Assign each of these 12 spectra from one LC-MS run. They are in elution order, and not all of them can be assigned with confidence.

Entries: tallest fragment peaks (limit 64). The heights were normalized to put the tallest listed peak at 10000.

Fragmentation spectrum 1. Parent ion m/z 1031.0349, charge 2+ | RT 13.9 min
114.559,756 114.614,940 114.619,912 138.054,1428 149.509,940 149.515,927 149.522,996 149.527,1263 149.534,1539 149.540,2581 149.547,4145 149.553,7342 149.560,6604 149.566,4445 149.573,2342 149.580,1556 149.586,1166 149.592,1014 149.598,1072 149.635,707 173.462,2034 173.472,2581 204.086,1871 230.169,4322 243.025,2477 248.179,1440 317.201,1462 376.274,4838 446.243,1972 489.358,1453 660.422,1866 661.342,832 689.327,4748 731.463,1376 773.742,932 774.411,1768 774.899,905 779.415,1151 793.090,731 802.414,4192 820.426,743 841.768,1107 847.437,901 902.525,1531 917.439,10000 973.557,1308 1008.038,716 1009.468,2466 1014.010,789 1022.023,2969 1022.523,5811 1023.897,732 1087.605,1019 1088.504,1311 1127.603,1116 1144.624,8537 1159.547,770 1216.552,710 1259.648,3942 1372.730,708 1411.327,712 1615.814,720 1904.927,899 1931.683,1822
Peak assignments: 376.274 is y1 +K[TMT6plex]; 489.358 is y2 +I; 660.422 is y4 +GN; 731.463 is y5 +A; 902.525 is y7 +GN; 973.557 is y8 +A; 1087.605 is y9 +N; 1144.624 is y10 +G; 1259.648 is y11 +N[Deamidated]; 1372.730 is y12 +I; 1615.814 is y15 +GGE; 317.201 is b1 +[TMT6plex]-S; 446.243 is b2 +E; 689.327 is b5 +GGE; 802.414 is b6 +I; 917.439 is b7 +N[Deamidated]; 1088.504 is b9 +GN; 1159.547 is b10 +A; 1216.552 is b11 +G; 1127.603 is y10-NH3; 1022.023 is precursor-H2O++; 1022.523 is precursor-NH3++; 230.169 is whole tag
Proposed peptide: [TMT6plex]-SEGGEIN[Deamidated]GNAGNAGNIK[TMT6plex]
Match confidence: 99%
Competing matches: nothing close
Mods: a TMT 6/10/11-plex tag on the N-terminus, deamidation on N7 and a TMT 6/10/11-plex tag on K17; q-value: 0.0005; Protein match: Crh-like protein (CTHT_0057720, G0SCM1); Measured neutral mass: 2060.055 Da; Order not fixed by the main ion series: G3-E5, G14-N15

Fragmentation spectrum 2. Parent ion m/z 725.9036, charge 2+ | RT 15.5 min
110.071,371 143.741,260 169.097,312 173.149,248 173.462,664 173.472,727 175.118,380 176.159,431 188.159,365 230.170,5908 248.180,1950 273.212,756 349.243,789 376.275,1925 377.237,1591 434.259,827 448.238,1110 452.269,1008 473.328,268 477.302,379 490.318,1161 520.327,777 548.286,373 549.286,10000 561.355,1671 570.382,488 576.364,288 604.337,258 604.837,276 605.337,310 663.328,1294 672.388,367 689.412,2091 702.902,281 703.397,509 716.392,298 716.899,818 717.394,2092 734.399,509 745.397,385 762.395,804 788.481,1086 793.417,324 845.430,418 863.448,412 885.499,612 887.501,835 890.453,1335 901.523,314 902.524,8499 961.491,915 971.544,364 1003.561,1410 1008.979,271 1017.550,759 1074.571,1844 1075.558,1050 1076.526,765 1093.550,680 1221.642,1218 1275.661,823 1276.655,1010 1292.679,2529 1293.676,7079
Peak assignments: 376.275 is y1 +K[TMT6plex]; 490.318 is y2 +N; 561.355 is y3 +A; 689.412 is y4 +Q; 788.481 is y5 +V; 902.524 is y6 +N; 1017.550 is y7 +N[Deamidated]; 1074.571 is y8 +G; 377.237 is b1 +[TMT6plex]-F; 434.259 is b2 +G; 549.286 is b3 +N[Deamidated]; 663.328 is b4 +N; 762.395 is b5 +V; 890.453 is b6 +Q; 961.491 is b7 +A; 672.388 is y4-NH3; 885.499 is y6-NH3; 349.243 is a1; 734.399 is a5; 716.899 is precursor-H2O++; 717.394 is precursor-NH3++; 230.170 is whole tag
Proposed peptide: [TMT6plex]-FGN[Deamidated]NVQANK[TMT6plex]
Match confidence: 99%
Competing matches: nothing close
Mods: a TMT 6/10/11-plex tag on the N-terminus, deamidation on N3 and a TMT 6/10/11-plex tag on K9; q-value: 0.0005; Protein match: Endo-1,3(4)-beta-glucanase-like protein (CTHT_0047340, G0S9V7); Measured neutral mass: 1449.793 Da; Order not fixed by the main ion series: none

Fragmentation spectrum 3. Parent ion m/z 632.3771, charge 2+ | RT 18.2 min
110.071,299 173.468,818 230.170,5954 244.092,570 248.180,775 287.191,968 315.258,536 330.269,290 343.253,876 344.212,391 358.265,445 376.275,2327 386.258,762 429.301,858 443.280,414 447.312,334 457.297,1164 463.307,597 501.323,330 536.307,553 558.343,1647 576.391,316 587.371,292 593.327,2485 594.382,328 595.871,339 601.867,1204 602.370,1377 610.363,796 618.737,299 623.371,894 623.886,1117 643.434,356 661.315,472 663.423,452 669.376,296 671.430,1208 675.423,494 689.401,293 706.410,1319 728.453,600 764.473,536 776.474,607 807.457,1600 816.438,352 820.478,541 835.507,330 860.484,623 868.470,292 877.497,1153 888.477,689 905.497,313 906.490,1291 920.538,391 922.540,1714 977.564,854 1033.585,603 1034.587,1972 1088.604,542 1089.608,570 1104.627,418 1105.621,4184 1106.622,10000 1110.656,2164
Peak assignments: 376.275 is y1 +K[TMT6plex]; 536.307 is y2 +C[Carbamidomethyl]; 593.327 is y3 +G; 706.410 is y4 +L; 807.457 is y5 +T; 920.538 is y6 +L; 977.564 is y7 +G; 287.191 is b1 +[TMT6plex]-G; 344.212 is b2 +G; 457.297 is b3 +L; 558.343 is b4 +T; 671.430 is b5 +L; 728.453 is b6 +G; 888.477 is b7 +C[Carbamidomethyl]; 358.265 is y1-H2O; 429.301 is a3; 643.434 is a5; 860.484 is a7; 623.371 is precursor-H2O++; 230.170 is whole tag
Proposed peptide: [TMT6plex]-GGLTLGC[Carbamidomethyl]K[TMT6plex]
Match confidence: 99%
Competing matches: nothing close
Mods: a TMT 6/10/11-plex tag on the N-terminus, carbamidomethylation on C7 and a TMT 6/10/11-plex tag on K8; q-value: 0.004; Protein match: FAD-binding PCMH-type domain-containing protein (CTHT_0000580, G0RYU2); Measured neutral mass: 1262.740 Da; Order not fixed by the main ion series: none

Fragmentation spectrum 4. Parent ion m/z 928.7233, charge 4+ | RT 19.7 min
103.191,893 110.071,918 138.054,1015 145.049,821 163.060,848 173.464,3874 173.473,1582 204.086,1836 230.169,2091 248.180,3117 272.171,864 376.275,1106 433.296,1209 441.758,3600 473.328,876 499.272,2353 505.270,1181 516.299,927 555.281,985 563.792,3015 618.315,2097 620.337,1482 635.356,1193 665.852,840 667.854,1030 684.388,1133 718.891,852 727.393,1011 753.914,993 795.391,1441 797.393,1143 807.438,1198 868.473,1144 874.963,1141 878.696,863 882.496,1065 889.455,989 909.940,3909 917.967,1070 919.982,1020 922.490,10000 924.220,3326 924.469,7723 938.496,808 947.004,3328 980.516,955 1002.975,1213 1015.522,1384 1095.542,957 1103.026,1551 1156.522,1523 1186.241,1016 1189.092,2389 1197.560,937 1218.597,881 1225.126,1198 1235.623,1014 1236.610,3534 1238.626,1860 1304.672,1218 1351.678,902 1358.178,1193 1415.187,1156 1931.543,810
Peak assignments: 272.171 is y2 +PR; 505.270 is y8++; 1235.623 is y10 +PE; 618.315 is y10++; 667.854 is y11++ +V; 909.940 is y15++; 1002.975 is y17++ +GE; 1103.026 is y19++ +SL; 1236.610 is y22++ +PGL; 1415.187 is y25++ +DEI; 441.758 is b6++; 499.272 is b7++ +D; 563.792 is b8++ +E; 620.337 is b9++ +I; 753.914 is b12++ +PGL; 947.004 is b16++; 1189.092 is b20++; 1238.626 is b21++ +V; 1351.678 is b23++ +PE; 1218.597 is y10-NH3; 980.516 is b7-NH3; 555.281 is b8-NH3++; 938.496 is b16-NH3++; 924.220 is precursor-NH3++++; 110.071 is Imm-H; 230.169 is whole tag; 924.469 is precursor-NH3++++ isotope
Proposed peptide: [TMT6plex]-RRPGADDEIPGLSLGEPEEEVPEHEFAPRPR picked at isotope +1
Match confidence: 90%
Competing matches: nothing close
Mods: a TMT 6/10/11-plex tag on the N-terminus; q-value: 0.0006; Protein match: Glc8 protein (CTHT_0050510, G0SD23); Measured neutral mass: 3710.864 Da (M+1 peak); Order not fixed by the main ion series: R1-D6, P10-L12, S13-L14, G15-E16, P17-E20, P22-E23, H24-R29, P30-R31

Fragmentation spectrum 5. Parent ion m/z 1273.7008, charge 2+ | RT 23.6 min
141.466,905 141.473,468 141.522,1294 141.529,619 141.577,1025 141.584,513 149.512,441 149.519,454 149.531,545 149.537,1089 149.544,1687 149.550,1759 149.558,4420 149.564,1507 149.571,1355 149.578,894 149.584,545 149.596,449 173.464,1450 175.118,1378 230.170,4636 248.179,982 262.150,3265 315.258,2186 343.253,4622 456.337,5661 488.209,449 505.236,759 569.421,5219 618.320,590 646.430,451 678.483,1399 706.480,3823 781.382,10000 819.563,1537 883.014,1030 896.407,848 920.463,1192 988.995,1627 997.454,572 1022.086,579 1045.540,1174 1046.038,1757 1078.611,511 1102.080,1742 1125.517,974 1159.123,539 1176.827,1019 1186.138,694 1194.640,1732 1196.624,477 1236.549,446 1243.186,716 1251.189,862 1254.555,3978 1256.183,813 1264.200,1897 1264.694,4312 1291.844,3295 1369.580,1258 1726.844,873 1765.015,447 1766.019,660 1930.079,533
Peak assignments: 175.118 is y1 +R; 262.150 is y2 +S; 505.236 is y4 +NE; 618.320 is y5 +L; 781.382 is y6 +Y; 896.407 is y7 +D; 997.454 is y8 +T; 1125.517 is y9 +Q; 1254.555 is y10 +E; 1369.580 is y11 +D; 1726.844 is y12 +K[TMT6plex]; 920.463 is y13++ +L; 988.995 is y14++ +H; 1045.540 is y15++ +L; 1102.080 is y16++ +I; 343.253 is b1 +[TMT6plex]-I; 456.337 is b2 +I; 569.421 is b3 +L; 706.480 is b4 +H; 819.563 is b5 +L; 1176.827 is b6 +K[TMT6plex]; 1291.844 is b7 +D; 1765.015 is b11; 883.014 is b11++; 1186.138 is b16++; 488.209 is y4-NH3; 1236.549 is y10-H2O; 315.258 is a1; 678.483 is a4; 1264.200 is precursor-H2O++; 1264.694 is precursor-NH3++; 230.170 is whole tag; 1046.038 is y15++ isotope; 1766.019 is b11 isotope
Proposed peptide: [TMT6plex]-IILHLK[TMT6plex]DEQTDYLNESR picked at isotope +1
Match confidence: 99%
Competing matches: nothing close
Mods: a TMT 6/10/11-plex tag on the N-terminus and a TMT 6/10/11-plex tag on K6; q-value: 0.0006; Protein match: Heat shock protein hsp90-like protein (CTHT_0068330, G0SH15); Measured neutral mass: 2545.387 Da (M+1 peak); Order not fixed by the main ion series: N14-E15

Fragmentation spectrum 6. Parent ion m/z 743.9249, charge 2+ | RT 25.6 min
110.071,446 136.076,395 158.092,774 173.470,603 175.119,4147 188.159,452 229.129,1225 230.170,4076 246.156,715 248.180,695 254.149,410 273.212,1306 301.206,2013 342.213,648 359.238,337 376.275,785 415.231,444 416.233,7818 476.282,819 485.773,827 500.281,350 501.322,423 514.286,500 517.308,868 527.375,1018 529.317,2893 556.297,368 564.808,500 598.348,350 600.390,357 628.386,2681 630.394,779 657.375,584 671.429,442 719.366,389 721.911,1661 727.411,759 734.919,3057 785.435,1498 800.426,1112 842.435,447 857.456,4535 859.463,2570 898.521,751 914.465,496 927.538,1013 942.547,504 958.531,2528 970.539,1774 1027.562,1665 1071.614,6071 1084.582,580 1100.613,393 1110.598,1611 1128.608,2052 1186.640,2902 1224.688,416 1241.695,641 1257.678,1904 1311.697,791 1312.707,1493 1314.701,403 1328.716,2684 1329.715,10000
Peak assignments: 175.119 is y1 +R; 246.156 is y2 +A; 359.238 is y3 +I; 517.308 is y5 +GT; 630.394 is y6 +L; 859.463 is y8 +N[Deamidated]N; 958.531 is y9 +V; 1071.614 is y10 +L; 1186.640 is y11 +D; 301.206 is b1 +[TMT6plex]-A; 416.233 is b2 +D; 529.317 is b3 +L; 628.386 is b4 +V; 857.456 is b6 +N[Deamidated]N; 970.539 is b7 +L; 1027.562 is b8 +G; 1128.608 is b9 +T; 1241.695 is b10 +I; 158.092 is y1-NH3; 229.129 is y2-NH3; 342.213 is y3-NH3; 500.281 is y5-NH3; 727.411 is y7-NH3; 842.435 is y8-NH3; 1110.598 is b9-H2O; 273.212 is a1; 501.322 is a3; 600.390 is a4; 942.547 is a7; 1100.613 is a9; 734.919 is precursor-H2O++; 230.170 is whole tag
Proposed peptide: [TMT6plex]-ADLVN[Deamidated]NLGTIAR
Match confidence: 50%
Competing matches: [TMT6plex]-ADLVNN[Deamidated]LGTIAR (45%)
The doubt is over which residue is modified.
Protein match: Heat shock protein hsp90-like protein (CTHT_0068330, G0SH15); Measured neutral mass: 1485.835 Da

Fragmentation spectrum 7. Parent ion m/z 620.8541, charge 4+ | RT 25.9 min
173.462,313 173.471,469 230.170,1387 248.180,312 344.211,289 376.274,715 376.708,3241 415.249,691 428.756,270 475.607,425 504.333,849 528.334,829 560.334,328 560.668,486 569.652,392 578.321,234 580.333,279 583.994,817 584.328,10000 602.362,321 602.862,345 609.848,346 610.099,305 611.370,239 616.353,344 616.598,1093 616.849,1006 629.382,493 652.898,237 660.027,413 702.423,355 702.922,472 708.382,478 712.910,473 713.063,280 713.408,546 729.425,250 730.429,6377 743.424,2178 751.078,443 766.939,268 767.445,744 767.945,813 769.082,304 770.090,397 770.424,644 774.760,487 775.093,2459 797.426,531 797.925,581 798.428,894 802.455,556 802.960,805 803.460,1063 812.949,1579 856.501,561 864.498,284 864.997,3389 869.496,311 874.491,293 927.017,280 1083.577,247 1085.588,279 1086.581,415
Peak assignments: 376.274 is y1 +K[TMT6plex]; 504.333 is y2 +Q; 376.708 is y4++ +PE[Cation:Na]; 712.910 is y8++; 475.607 is y8+++; 812.949 is y10++ +AE; 869.496 is y11++ +L; 713.063 is y15+++; 344.211 is b1 +[TMT6plex]-N; 415.249 is b2 +A; 528.334 is b3 +L; 629.382 is b4 +T; 743.424 is b5 +N; 856.501 is b6 +L; 864.997 is b12++; 611.370 is b4-H2O; 616.353 is precursor-H2O++++; 616.598 is precursor-NH3++++; 230.170 is whole tag; 616.849 is precursor-NH3++++ isotope; 713.408 is y8++ isotope
Proposed peptide: [TMT6plex]-NALTNLAETVK[TMT6plex]DPEQK[TMT6plex] with a sodium ion in place of a proton (+21.982 Da) (unlocalised)
Match confidence: 90%
Competing matches: nothing close
Protein match: UTP--glucose-1-phosphate uridylyltransferase (CTHT_0053750, G0SBJ0); Measured neutral mass: 2479.387 Da

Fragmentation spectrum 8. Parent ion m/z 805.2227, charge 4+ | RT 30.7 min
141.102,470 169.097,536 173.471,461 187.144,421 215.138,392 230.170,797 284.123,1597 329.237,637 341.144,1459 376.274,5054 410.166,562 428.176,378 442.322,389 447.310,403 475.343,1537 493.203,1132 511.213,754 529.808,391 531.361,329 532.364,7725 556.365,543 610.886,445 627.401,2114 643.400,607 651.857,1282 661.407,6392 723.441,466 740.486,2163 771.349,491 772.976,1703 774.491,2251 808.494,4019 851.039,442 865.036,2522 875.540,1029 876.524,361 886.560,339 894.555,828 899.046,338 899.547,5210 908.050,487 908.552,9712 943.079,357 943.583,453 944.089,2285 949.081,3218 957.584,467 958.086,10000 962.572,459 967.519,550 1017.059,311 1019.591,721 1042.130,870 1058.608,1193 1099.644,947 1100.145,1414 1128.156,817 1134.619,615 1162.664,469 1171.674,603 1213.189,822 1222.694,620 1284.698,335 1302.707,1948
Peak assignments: 376.274 is y1 +K[TMT6plex]; 475.343 is y2 +V; 532.364 is y3 +G; 661.407 is y4 +E; 774.491 is y5 +L; 875.540 is y6 +T; 962.572 is y7 +S; 1019.591 is y8 +G; 1134.619 is y9 +D; 1302.707 is y11 +PA; 651.857 is y11++; 329.237 is b1 +[TMT6plex]-V; 442.322 is b2 +L; 556.365 is b3 +N; 627.401 is b4 +A; 740.486 is b5 +L; 610.886 is b9++; 723.441 is b12++ +PGA; 772.976 is b13++ +V; 808.494 is b14++ +A; 865.036 is b15++ +I; 908.552 is b16++ +S; 958.086 is b17++ +V; 1042.130 is b19++ +PA; 1099.644 is b20++ +D; 1128.156 is b21++ +G; 1171.674 is b22++ +S; 643.400 is y4-H2O; 1284.698 is y11-H2O; 899.547 is b16-H2O++; 949.081 is b17-H2O++; 1162.664 is b22-H2O++; 1213.189 is b23-H2O++; 141.102 is internal-PA-CO; 169.097 is internal-PA; 187.144 is internal-TL-CO; 215.138 is internal-TL; 284.123 is internal-PAD; 341.144 is internal-PADG; 428.176 is internal-PADGS; 230.170 is whole tag; 1100.145 is b20++ isotope
Proposed peptide: [TMT6plex]-VLNALPNLRPGAVAISVPADGSTLEGVK[TMT6plex] picked at isotope +1
Match confidence: 99%
Competing matches: nothing close
Mods: a TMT 6/10/11-plex tag on the N-terminus and a TMT 6/10/11-plex tag on K28; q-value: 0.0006; Protein match: Reductase-like protein (CTHT_0068090, G0SGZ3); Measured neutral mass: 3216.862 Da (M+1 peak); Order not fixed by the main ion series: P6-R9, P10-A12, P18-A19

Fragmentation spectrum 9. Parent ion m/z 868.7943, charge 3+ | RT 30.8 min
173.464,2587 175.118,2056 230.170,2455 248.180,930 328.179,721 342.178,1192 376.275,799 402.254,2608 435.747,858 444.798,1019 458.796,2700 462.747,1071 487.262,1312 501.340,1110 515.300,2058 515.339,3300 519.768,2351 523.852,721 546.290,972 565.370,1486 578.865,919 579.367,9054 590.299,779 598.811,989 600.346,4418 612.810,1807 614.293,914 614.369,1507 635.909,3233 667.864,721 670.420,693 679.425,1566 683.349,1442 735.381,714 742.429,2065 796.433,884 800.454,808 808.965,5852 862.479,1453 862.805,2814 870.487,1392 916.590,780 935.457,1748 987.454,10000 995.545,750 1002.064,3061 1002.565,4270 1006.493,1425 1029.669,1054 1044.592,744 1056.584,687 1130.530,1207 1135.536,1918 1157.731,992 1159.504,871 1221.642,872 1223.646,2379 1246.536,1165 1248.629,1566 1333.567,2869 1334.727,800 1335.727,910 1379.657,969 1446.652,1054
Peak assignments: 175.118 is y1 +R; 614.293 is y4 +EFY; 987.454 is y7 +PFE; 1159.504 is y9 +GD; 1246.536 is y10 +S; 1333.567 is y11 +S; 1446.652 is y12 +I; 402.254 is b3++ +[TMT6plex]-SK[TMT6plex]E; 916.590 is b4 +I; 458.796 is b4++; 1029.669 is b5 +L; 515.339 is b5++; 1157.731 is b6 +Q; 579.367 is b6++; 635.909 is b7++ +I; 679.425 is b8++ +S; 808.965 is b11++ +SGD; 995.545 is b14++ +PFE; 670.420 is b8-H2O++; 800.454 is b11-NH3++; 230.170 is whole tag
Proposed peptide: [TMT6plex]-SK[TMT6plex]EILQISSGDPFEEFYR picked at isotope +1
Match confidence: 99%
Competing matches: nothing close
Mods: a TMT 6/10/11-plex tag on the N-terminus and a TMT 6/10/11-plex tag on K2; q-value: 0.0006; Protein match: RNA splicing factor PRP9-like protein (CTHT_0027610, G0S767); Measured neutral mass: 2603.361 Da (M+1 peak); Order not fixed by the main ion series: S1-E3, G10-D11, P12-E14, E15-Y17

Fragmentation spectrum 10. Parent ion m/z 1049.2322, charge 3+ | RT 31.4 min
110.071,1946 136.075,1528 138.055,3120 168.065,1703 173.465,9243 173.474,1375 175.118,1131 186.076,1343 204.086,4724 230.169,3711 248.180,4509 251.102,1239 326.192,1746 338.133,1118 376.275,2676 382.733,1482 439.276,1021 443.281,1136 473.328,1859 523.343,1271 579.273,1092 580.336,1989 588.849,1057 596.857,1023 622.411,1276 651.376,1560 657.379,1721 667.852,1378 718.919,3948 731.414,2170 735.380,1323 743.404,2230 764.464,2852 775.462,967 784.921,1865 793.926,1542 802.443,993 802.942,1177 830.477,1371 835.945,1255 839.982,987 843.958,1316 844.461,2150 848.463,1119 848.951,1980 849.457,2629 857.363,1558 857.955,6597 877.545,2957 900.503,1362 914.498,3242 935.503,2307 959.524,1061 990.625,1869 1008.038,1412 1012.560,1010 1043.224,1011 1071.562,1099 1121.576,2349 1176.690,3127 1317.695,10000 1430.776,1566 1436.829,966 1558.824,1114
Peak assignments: 175.118 is y1 +R; 735.380 is y7; 848.463 is y8 +L; 935.503 is y9 +S; 1121.576 is y10 +W; 1317.695 is y12 +PV; 1430.776 is y13 +L; 1558.824 is y14 +Q; 443.281 is b2 +[TMT6plex]-NV; 580.336 is b3 +H; 651.376 is b4 +A; 326.192 is b4++; 764.464 is b5 +I; 382.733 is b5++; 877.545 is b6 +I; 439.276 is b6++; 990.625 is b7 +I; 1176.690 is b9 +GE; 588.849 is b9++; 657.379 is b10++ +H; 743.404 is b12++ +GD; 793.926 is b13++ +T; 857.955 is b14++ +Q; 914.498 is b15++ +L; 1012.560 is b17++ +PV; 784.921 is b13-H2O++; 848.951 is b14-H2O++; 1043.224 is precursor-NH3+++; 110.071 is Imm-H; 230.169 is whole tag; 849.457 is b14-H2O++ isotope
Proposed peptide: [TMT6plex]-NVHAIIIGEHGDTQLPVWSLATISGMR picked at isotope +1
Match confidence: 99%
Competing matches: nothing close
Mods: a TMT 6/10/11-plex tag on the N-terminus; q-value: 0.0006; Protein match: L-lactate dehydrogenase (CTHT_0055530, G0SC13); Measured neutral mass: 3144.675 Da (M+1 peak); Order not fixed by the main ion series: N1-V2, G8-E9, G11-D12, P16-V17, A21-M26

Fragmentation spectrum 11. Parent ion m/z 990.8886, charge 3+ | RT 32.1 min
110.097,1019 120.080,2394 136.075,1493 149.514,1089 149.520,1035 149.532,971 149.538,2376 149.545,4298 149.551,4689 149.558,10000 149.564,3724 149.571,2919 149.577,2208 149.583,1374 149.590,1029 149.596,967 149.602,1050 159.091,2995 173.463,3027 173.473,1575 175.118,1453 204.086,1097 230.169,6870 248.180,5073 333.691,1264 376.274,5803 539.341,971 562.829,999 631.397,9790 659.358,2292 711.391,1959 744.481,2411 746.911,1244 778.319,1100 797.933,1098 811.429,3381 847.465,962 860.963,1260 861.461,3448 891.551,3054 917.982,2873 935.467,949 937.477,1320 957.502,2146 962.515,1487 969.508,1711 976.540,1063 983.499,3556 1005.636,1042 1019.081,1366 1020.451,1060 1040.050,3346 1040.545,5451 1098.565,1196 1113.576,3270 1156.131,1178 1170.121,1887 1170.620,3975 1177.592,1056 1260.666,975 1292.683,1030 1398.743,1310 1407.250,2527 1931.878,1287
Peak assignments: 376.274 is y1 +K[TMT6plex]; 631.397 is y4 +PSA; 744.481 is y5 +L; 891.551 is y6 +F; 1156.131 is y17++; 1292.683 is y20++ +GTD; 659.358 is b5; 935.467 is b7 +FE; 711.391 is b9++ +K[TMT6plex]E; 746.911 is b10++ +A; 811.429 is b11++ +E; 860.963 is b12++ +V; 917.982 is b14++ +GG; 983.499 is b15++ +M; 1040.050 is b16++ +I; 1113.576 is b17++ +F; 1170.121 is b18++ +L; 120.080 is Imm-F; 230.169 is whole tag; 861.461 is b12++ isotope; 1040.545 is b16++ isotope; 1170.620 is b18++ isotope
Proposed peptide: [TMT6plex]-GVGTDFEK[TMT6plex]EAEVGGMIFLPSAK[TMT6plex] picked at isotope +1
Match confidence: 90%
Competing matches: nothing close
Mods: a TMT 6/10/11-plex tag on the N-terminus, a TMT 6/10/11-plex tag on K8 and a TMT 6/10/11-plex tag on K22; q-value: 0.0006; Protein match: Glycerol-3-phosphate O-acyltransferase-like protein (CTHT_0041240, G0SA73); Measured neutral mass: 2969.644 Da (M+1 peak); Order not fixed by the main ion series: G1-V2, G3-D5, F6-E7, K8-E9, P19-A21

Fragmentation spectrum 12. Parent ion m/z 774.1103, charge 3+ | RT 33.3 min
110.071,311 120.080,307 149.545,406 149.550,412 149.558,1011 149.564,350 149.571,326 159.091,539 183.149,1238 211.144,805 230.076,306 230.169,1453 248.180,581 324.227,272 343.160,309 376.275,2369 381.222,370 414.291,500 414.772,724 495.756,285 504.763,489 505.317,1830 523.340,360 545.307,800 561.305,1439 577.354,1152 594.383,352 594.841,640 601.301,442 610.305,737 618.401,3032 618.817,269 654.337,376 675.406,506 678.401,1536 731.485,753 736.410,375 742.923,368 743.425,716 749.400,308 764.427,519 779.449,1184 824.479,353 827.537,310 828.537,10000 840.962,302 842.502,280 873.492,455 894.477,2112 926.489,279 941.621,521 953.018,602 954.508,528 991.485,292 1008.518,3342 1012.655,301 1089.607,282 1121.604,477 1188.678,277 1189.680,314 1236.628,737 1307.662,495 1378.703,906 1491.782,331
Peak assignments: 376.275 is y1 +K[TMT6plex]; 505.317 is y2 +E; 618.401 is y3 +L; 731.485 is y4 +I; 828.537 is y5 +P; 414.772 is y5++; 941.621 is y6 +L; 1012.655 is y7 +A; 414.291 is b2 +[TMT6plex]-LA; 577.354 is b3 +Y; 678.401 is b4 +T; 779.449 is b5 +T; 894.477 is b6 +D; 1008.518 is b7 +N; 1121.604 is b8 +I; 1236.628 is b9 +D; 1307.662 is b10 +A; 1378.703 is b11 +A; 1491.782 is b12 +L; 991.485 is b7-NH3; 183.149 is internal-LP-CO; 211.144 is internal-LP; 230.076 is internal-DN; 324.227 is internal-LPI; 343.160 is internal-DNI; 230.169 is whole tag
Proposed peptide: [TMT6plex]-LAYTTDNIDAALPILEK[TMT6plex] picked at isotope +1
Match confidence: 99%
Competing matches: nothing close
Mods: a TMT 6/10/11-plex tag on the N-terminus and a TMT 6/10/11-plex tag on K17; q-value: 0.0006; Protein match: COP9 signalosome complex subunit 3 N-terminal helical repeats domain-containing protein (CTHT_0051750, G0SDH0); Measured neutral mass: 2319.309 Da (M+1 peak); Order not fixed by the main ion series: L1-A2

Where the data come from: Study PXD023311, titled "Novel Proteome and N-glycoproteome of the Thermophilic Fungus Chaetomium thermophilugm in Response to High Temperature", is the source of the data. Taxonomy: Thermochaetoides thermophila. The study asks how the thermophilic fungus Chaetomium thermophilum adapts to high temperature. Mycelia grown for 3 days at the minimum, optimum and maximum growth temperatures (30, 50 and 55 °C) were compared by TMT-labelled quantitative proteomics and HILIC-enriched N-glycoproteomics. Digestion: trypsin. Fragmentation by HCD; spectra measured on Q Exactive Plus.